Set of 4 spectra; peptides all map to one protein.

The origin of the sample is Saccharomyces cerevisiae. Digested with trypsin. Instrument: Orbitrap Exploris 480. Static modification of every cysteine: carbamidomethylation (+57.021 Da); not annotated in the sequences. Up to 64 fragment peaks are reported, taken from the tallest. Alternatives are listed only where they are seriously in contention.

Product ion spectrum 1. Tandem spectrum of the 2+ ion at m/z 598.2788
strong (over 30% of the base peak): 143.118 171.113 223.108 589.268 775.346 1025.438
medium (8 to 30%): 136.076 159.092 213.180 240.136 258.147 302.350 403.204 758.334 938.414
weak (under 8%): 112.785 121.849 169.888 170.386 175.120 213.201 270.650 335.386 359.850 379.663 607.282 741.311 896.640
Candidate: GISYWGENNR (confidence 99%)
Ions assigned:
- 775.346: y6
- 589.268: y5
- 143.118: a2
- 1025.438: y8
- 171.113: b2
- 136.076: Imm-Y
- 159.092: Imm-W
- 938.414: y7
- 240.136: b3-H2O
- 258.147: b3
- 758.334: y6-NH3
- 403.204: y3
- 379.663: y6-NH3++
- 175.120: y1
- 607.282: b5

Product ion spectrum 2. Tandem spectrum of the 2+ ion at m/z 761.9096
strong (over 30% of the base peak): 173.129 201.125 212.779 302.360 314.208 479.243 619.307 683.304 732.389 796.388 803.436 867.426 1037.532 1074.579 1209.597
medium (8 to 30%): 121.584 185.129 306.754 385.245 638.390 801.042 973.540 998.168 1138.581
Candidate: SLLATGIALGM(+15.99)ASSSK (confidence 99%)
Ions assigned:
- 201.125: b2
- 867.426: y9
- 173.129: a2
- 314.208: b3
- 683.304: y7
- 619.307: y7-CH4SO
- 1037.532: y11
- 1074.579: y12-CH4SO
- 479.243: y5
- 796.388: y8
- 732.389: y8-CH4SO
- 385.245: b4
- 1138.581: y12
- 185.129: internal LA
- 638.390: b7-H2O

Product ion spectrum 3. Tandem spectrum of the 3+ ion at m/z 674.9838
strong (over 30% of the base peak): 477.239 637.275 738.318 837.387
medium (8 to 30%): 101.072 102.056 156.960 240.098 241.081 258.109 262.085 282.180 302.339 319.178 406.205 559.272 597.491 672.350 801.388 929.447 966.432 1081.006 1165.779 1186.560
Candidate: LPAWGFEQQEVTCASSGR (confidence 99%)
Ions assigned:
- 738.318: y7
- 837.387: y8
- 477.239: y5
- 637.275: y6
- 406.205: y4
- 672.350: b6
- 801.388: b7
- 966.432: y9
- 929.447: b8
- 102.056: Imm-E
- 1186.560: b10
- 258.109: internal EQ
- 101.072: Imm-Q
- 240.098: internal EQ-H2O
- 319.178: y3
- 282.180: b3
- 262.085: internal TC

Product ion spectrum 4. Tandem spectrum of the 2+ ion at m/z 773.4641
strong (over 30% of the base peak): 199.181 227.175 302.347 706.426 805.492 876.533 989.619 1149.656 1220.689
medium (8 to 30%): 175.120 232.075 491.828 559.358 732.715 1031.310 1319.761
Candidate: LLVACLAVFTAVIR (confidence 99%)
Ions assigned:
- 227.175: b2
- 876.533: y8
- 199.181: a2
- 706.426: y6
- 1220.689: y11
- 989.619: y9
- 1149.656: y10
- 805.492: y7
- 175.120: y1
- 1319.761: y12
- 559.358: y5
- 232.075: internal AC

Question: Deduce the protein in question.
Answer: Dolichyl-phosphate-mannose--protein mannosyltransferase 1 (PMT1, P33775).

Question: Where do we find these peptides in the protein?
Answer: LLVACLAVFTAVIR (51-64), SLLATGIALGMASSSK (219-234), LPAWGFEQQEVTCASSGR (486-503), GISYWGENNR (570-579).

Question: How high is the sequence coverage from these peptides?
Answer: Coverage: 58 of 817 residues, 7%.